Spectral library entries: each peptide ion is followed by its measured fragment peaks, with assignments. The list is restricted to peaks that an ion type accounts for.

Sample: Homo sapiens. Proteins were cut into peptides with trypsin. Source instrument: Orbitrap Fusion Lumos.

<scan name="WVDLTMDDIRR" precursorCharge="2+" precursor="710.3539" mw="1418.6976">
<mz_values>159.091 175.118 258.159 286.154 330.167 401.181 444.303 453.728 510.268 559.331 567.781 617.315 674.355 701.842 788.370 805.398 888.432 889.417 906.441 1002.497 1116.539 1134.547 1216.597 1217.590 1245.583</mz_values>
<intensity_values>585 914 912 184 183 353 403 115 1000 323 236 168 98 387 129 128 98 208 212 117 130 243 93 95 189</intensity_values>
<assignment>"imm W" "y1" "a2" "b2" "DLT internal" "b3" "y3" "y7 2+" "y8 2+" "y4" "y9 2+" "y10 2+" "y5" "prec-NH3 2+" "y6-NH3" "y6" "y7-H2O" "y7-NH3" "y7" "y8-NH3" "y9-H2O" "y9" "y10-NH3" "a10" "b10"</assignment>
</scan>
Match confidence: very high, 99%